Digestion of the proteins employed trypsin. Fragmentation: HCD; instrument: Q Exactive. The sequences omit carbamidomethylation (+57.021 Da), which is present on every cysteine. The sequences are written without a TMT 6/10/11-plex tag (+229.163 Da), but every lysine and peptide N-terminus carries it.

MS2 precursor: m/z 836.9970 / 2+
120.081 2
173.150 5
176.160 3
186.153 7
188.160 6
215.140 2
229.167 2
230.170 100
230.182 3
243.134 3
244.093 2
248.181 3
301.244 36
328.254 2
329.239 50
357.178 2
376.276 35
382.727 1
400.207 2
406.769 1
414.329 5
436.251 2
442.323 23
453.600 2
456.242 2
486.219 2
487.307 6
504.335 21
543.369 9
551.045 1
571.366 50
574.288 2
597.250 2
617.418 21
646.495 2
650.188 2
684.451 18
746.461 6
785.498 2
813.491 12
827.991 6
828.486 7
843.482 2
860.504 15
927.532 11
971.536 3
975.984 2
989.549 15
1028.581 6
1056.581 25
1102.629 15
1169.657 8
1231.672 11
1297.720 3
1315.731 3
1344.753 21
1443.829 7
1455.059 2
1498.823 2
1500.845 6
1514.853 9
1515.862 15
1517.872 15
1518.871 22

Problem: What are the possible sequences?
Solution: VLELENELQK
Certainty: almost certain, 99%

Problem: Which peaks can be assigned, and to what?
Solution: 215.140 internal LE-CO; 230.170 cleaved tag; 243.134 internal LE; 244.093 internal EN; 301.244 a1; 329.239 b1; 357.178 internal LEN; 376.276 y1; 414.329 a2; 442.323 b2; 486.219 internal ELEN; 487.307 y2-NH3; 504.335 y2; 543.369 a3; 571.366 b3; 617.418 y3; 684.451 b4; 746.461 y4; 785.498 a5; 813.491 b5; 827.991 parent-H2O²⁺; 828.486 parent-NH3²⁺; 843.482 y5-NH3; 860.504 y5; 927.532 b6; 971.536 y6-H2O; 989.549 y6; 1028.581 a7; 1056.581 b7; 1102.629 y7; 1169.657 b8; 1231.672 y8; 1297.720 b9; 1344.753 y9

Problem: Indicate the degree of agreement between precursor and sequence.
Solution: The error is -1.1 ppm relative to the theoretical m/z of 836.9979.

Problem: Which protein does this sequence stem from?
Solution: Huntingtin-interacting protein 1 (HIP1, O00291), residues 987 to 996.

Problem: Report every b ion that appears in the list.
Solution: b1, b2, b3, b4, b5, b6, b7, b8 and b9.

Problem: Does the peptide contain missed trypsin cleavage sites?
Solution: No missed cleavages.